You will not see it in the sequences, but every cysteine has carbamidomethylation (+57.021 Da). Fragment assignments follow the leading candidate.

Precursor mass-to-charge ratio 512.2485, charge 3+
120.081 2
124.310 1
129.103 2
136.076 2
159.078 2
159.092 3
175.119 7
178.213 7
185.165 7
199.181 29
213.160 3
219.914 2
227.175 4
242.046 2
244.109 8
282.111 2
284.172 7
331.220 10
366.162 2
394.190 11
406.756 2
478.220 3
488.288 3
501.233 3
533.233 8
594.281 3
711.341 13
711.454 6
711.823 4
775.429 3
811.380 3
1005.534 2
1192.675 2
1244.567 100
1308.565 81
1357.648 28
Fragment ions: 175.119 is y1+ +R, 331.220 is y2+ +R, 533.233 is y8++, 1308.565 is y10+ +GW, 227.175 is b2+ +LL, 501.233 is y8-CH4SO++, 1244.567 is y10-CH4SO+, 1357.648 is y11-CH4SO+, 199.181 is a2+, 244.109 is internal-GW, 159.092 is immonium W
Putative peptide: LLGWVDEEM[Oxidation]DRR, very likely, 90%
Monoisotopic mass: 1533.7246 Da
Precursor mass error: -0.6 ppm
Matched intensity: 75%
Cleavages seen: 4 of 11
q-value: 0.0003
Observed mass: 1533.724 Da

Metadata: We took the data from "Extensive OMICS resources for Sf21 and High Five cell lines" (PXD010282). Species in the dataset: Spodoptera frugiperda and Trichoplusia ni. Experimental condition: strain: High Five; material: cells; extract: tryptic peptides, high pH reversed-phase prefractionated; method: MaxQuant Andromeda peak list, HCD FTMS. Peptides were generated by digestion with trypsin. The software merged each recognised isotope cluster into one peak at charge 1.